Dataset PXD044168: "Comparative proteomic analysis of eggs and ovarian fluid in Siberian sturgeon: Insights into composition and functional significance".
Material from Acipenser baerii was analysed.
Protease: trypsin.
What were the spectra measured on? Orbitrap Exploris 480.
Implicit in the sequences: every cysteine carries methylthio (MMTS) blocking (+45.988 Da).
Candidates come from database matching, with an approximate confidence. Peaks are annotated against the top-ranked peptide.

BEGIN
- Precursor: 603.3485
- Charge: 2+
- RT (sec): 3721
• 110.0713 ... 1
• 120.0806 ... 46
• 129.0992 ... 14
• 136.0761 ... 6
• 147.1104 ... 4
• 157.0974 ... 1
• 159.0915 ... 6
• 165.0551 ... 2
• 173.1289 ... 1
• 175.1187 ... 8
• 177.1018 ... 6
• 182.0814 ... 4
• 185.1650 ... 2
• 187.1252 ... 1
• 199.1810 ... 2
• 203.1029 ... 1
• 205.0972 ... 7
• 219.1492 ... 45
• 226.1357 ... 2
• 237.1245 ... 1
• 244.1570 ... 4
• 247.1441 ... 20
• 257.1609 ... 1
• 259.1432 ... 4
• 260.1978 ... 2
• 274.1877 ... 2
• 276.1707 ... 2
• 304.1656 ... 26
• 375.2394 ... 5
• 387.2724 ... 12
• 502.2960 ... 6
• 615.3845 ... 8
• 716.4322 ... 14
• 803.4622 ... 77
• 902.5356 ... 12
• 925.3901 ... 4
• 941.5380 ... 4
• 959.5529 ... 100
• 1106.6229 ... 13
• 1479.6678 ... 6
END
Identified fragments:
y1 +R 175.1187
y2 +V 274.1877
y3 +I 387.2724
y4 +D 502.2960
y5 +L 615.3845
y6 +T 716.4322
y7 +S 803.4622
y8 +V 902.5356
y9 +G 959.5529
y10 +F 1106.6229
b2 +VF 247.1441
b3 +G 304.1656
y2-NH3 257.1609
y9-H2O 941.5380
a2 219.1492
a3 276.1707
int. GV 157.0974
int. FG-CO 177.1018
int. FG 205.0972
Imm-F 120.0806
Call: VFGVSTLDIVR (99%)
Molecular formula: C55H92N14O16
Monoisotopic mass: 1204.6816 Da
Precursor error: +0.7 ppm
Explained intensity: 85%
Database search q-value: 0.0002